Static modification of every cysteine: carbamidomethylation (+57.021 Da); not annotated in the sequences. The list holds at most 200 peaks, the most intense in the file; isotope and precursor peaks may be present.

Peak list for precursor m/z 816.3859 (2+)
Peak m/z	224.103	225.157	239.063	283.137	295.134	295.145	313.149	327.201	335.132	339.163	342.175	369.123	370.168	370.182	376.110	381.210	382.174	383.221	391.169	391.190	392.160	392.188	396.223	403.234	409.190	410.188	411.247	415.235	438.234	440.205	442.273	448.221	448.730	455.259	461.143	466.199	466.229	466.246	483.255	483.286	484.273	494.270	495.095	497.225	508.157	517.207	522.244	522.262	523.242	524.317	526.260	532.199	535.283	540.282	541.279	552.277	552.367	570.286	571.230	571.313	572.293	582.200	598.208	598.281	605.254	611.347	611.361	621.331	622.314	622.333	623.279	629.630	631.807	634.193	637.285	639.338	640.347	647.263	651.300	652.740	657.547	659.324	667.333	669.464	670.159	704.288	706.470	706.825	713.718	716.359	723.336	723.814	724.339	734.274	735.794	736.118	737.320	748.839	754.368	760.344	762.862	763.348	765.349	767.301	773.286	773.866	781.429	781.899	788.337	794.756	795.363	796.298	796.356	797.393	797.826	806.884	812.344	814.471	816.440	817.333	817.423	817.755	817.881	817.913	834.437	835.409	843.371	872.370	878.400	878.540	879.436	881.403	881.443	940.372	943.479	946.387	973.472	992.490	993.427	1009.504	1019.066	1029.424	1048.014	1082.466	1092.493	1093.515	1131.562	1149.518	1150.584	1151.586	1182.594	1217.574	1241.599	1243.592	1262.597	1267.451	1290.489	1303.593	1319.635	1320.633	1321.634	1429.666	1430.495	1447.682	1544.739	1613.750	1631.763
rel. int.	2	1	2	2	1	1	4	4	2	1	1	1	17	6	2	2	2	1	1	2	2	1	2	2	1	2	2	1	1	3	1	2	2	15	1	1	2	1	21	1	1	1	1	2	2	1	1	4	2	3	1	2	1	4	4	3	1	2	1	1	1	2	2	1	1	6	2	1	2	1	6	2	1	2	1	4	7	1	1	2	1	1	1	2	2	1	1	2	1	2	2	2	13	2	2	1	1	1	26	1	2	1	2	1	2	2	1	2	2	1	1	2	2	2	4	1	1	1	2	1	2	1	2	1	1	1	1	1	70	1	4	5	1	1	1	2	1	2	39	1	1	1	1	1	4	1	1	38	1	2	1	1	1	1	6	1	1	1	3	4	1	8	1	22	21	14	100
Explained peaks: internal PQG 283.137; b3-H2O 295.145; b3 313.149; internal GIGV 327.201; a4 342.175; b4 370.168; y3 391.190; internal PQGI 396.223; a5 455.259; b5-NH3 466.229; b5 483.255; y9++ 497.225; y4 522.244; b6-H2O 522.262; b6-NH3 523.242; b6 540.282; a7 611.347; b7-H2O 621.331; b7-NH3 622.314; y5 623.279; y12++ 631.807; b7 639.338; y13-H2O++ 651.300; y6 724.339; b8 754.368; y7-H2O 763.348; y8 878.400; y9 993.427; b11 1009.504; y10 1092.493; b12-NH3 1093.515; y11 1149.518; b13 1241.599; y12 1262.597; y13 1319.635; y13 iso1 1320.633; y13 iso2 1321.634; y14-H2O 1429.666; y14 1447.682; y15 1544.739; prec 1631.763
Sequences that fit:
1. SPQGIGVDPGTTMTDR [secure, 99%]
Elemental formula: C66H110N20O26S | Error: -3.0 ppm | Bonds covered: 12 of 15 | Neutral mass: 1630.757 Da | Residues whose order the peaks leave open: P9-G10, T14-R16

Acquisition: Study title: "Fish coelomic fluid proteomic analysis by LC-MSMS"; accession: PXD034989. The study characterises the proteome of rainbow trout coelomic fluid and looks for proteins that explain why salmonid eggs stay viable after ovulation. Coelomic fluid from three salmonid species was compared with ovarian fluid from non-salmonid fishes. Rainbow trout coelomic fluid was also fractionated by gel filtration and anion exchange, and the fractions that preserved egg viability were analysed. Digest: trypsin. Mass spectrometer: timsTOF Pro.